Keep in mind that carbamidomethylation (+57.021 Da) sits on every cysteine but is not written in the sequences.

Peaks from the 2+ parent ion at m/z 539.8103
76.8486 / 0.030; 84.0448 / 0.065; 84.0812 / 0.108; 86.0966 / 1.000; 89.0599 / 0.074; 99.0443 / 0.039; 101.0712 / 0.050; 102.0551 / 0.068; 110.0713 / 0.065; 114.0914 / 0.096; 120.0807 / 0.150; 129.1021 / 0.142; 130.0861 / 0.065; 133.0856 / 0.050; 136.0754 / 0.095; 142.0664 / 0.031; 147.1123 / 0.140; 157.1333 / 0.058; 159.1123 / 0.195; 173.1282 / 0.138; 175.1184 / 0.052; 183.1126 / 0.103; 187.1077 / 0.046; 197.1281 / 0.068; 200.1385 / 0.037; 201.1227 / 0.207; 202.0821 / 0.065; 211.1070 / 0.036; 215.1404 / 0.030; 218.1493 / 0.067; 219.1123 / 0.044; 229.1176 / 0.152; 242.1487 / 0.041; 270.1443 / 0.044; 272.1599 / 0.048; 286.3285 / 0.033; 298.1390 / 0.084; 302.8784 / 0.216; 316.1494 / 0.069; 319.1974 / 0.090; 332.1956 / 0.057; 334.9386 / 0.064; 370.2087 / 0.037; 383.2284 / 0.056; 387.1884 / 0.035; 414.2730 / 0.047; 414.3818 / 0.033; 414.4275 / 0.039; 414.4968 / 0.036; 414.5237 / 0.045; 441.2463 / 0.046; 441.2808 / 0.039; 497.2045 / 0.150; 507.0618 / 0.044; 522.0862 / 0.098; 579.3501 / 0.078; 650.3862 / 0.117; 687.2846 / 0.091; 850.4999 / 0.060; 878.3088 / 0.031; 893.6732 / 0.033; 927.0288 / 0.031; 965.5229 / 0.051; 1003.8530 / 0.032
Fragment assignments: y_1+ +K at 147.11, y_2+ +A at 218.15, y_3+ +T at 319.20, y_5+ +FL at 579.35, y_6+ +A at 650.39, y_8+ +SL at 850.50, y_9+ +D at 965.52, b_2+ +LD at 229.12, b_3+ +S at 316.15, y_1-H2O+ at 129.10, y_1-NH3+ at 130.09, y_2-H2O+ at 200.14, y_4-H2O+ at 414.27, b_2-H2O+ at 211.11, b_3-H2O+ at 298.14, a_2+ at 201.12, int(LT-H2O) at 197.13, int(LT) at 215.14, int(AF) at 219.11, int(SLA) at 272.16, int(LAF) at 332.20, int(DSLA) at 387.19, imm(K-NH3) at 84.08, imm(L/I) at 86.10, imm(F) at 120.08
Top candidate: LDSLAFLTAK [confident, 99%]
Modifications: none
Calculated monoisotopic mass: 1077.6070 Da
Explained intensity: 54%
Bonds covered: 8 of 9
Protein match: Nebulin-related-anchoring protein (Nrap, Q80XB4)
Protein positions: 799-808
Protein's organism: Mus musculus
Precursor neutral mass: 1077.606 Da

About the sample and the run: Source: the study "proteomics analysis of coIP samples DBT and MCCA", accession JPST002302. Sample organism: Mus musculus. Recorded for this sample: genotype: wild type; treatment: IgG control pull-down. Enzyme used for proteolysis: trypsin. These are HCD spectra acquired on Q Exactive.